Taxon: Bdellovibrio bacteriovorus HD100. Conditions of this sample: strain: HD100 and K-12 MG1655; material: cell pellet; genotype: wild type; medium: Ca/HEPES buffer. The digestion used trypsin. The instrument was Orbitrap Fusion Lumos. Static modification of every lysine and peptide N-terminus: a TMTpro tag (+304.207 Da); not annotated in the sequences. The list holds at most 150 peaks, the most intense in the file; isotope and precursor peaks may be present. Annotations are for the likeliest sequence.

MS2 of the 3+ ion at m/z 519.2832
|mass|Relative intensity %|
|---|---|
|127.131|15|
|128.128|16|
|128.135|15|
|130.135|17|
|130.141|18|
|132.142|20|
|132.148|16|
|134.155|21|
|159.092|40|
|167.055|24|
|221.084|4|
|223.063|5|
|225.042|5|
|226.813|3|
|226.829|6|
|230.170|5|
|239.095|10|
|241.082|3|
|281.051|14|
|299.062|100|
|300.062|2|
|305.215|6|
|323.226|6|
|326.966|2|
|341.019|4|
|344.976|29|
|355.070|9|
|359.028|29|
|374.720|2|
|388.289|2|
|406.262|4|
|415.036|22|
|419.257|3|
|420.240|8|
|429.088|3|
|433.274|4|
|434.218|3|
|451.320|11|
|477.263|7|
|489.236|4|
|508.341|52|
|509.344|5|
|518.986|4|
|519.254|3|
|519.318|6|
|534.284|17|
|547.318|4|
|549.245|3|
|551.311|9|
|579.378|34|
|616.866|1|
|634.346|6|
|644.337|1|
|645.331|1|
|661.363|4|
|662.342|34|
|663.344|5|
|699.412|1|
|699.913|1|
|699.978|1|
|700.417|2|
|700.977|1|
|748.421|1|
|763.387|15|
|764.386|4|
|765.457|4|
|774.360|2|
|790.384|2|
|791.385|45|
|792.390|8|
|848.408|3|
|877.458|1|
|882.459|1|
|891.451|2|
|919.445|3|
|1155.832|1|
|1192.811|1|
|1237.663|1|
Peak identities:
127.131,reporter
128.128,reporter
128.135,reporter
130.135,reporter
130.141,reporter
132.142,reporter
132.148,reporter
134.155,reporter
159.092,Imm-W
305.215,intact tag
374.720,y4-NH3++
420.240,b1
451.320,y1
477.263,b2
508.341,y2
509.344,y2 isotope
534.284,b3
579.378,y3
634.346,a4
644.337,b4-H2O
662.342,b4
663.344,b4 isotope
763.387,a5
764.386,a5 isotope
765.457,y4
774.360,b5-NH3
791.385,b5
792.390,b5 isotope
Best hit: DGGQEWAGK, 0.99
Chemical formula: C56[13C]14H108N14[15N]4O21 | Precursor mass error: -0.6 ppm | Matched intensity: 55% | Cleavages seen: 8 of 8 | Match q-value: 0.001 | Protein: Putative phosphodiesterase/alkaline phosphatase D (phoD, Q6MK96) | Species: Bdellovibrio bacteriovorus | Observed mass: 1554.828 Da | Order taken from the database: none